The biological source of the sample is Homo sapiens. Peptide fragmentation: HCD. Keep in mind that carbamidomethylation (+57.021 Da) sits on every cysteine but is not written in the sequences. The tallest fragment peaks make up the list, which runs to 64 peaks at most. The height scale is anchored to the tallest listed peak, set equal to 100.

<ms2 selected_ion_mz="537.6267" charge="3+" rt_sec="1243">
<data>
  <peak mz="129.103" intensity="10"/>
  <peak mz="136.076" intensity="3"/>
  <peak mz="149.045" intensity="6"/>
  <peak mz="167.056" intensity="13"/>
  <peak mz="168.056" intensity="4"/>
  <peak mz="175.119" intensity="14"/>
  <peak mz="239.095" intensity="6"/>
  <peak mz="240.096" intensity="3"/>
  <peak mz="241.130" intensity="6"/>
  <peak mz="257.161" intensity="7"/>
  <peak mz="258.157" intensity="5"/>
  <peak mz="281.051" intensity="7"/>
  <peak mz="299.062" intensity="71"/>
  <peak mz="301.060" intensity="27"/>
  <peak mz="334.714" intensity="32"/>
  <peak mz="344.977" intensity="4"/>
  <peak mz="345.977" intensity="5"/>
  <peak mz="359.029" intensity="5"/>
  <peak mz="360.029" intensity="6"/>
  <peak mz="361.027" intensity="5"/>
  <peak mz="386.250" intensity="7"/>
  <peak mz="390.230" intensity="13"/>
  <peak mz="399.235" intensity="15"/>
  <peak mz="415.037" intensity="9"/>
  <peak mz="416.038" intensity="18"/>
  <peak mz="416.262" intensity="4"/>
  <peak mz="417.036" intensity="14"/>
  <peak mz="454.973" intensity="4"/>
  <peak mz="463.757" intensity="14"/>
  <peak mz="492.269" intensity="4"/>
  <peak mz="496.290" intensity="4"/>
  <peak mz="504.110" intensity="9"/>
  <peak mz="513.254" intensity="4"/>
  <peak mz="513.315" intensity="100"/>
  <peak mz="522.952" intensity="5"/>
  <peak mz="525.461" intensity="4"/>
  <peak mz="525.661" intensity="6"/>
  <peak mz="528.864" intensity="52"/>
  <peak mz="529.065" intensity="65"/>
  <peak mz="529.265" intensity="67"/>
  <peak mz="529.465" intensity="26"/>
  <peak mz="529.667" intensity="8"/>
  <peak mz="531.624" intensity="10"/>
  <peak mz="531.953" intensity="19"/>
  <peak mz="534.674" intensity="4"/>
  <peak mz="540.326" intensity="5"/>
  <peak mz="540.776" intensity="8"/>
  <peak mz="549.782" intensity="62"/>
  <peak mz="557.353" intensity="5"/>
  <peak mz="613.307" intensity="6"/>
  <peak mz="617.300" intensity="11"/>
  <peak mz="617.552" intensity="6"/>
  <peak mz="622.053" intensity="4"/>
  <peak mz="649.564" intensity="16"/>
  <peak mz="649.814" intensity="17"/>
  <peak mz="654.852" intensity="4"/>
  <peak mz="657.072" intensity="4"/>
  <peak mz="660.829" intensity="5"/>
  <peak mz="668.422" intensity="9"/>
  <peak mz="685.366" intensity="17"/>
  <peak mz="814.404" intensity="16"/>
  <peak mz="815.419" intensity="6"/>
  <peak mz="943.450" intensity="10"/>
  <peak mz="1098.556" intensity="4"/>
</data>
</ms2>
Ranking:
1. TRKPGKEEGDPLQR, 99%
Chemical formula: C67H115N23O23; Theoretical neutral mass: 1609.8536 Da; Error: +2.9 ppm; Residues the ladder does not order: T1-R2, P4-G5
Explained peaks:
| m/z | ion |
|---|---|
| 513.32 | y4 |
| 549.78 | b10^2+ |
| 334.71 | b6^2+ |
| 531.95 | prec-NH3^3+ |
| 685.37 | y6 |
| 814.40 | y7 |
| 399.24 | b7^2+ |
| 175.12 | y1 |
| 463.76 | b8^2+ |
| 390.23 | b7-H2O^2+ |
| 531.62 | prec-H2O^3+ |
| 943.45 | y8 |
| 668.42 | b6 |
| 540.78 | b10-H2O^2+ |
| 257.16 | y4^2+ |
| 386.25 | b3 |
| 241.13 | b2-NH3 |
| 258.16 | b2 |
| 540.33 | b5 |
| 492.27 | b9^2+ |
| 1098.56 | b10 |
| 654.85 | b12^2+ |
| 496.29 | y4-NH3 |
| 416.26 | y3 |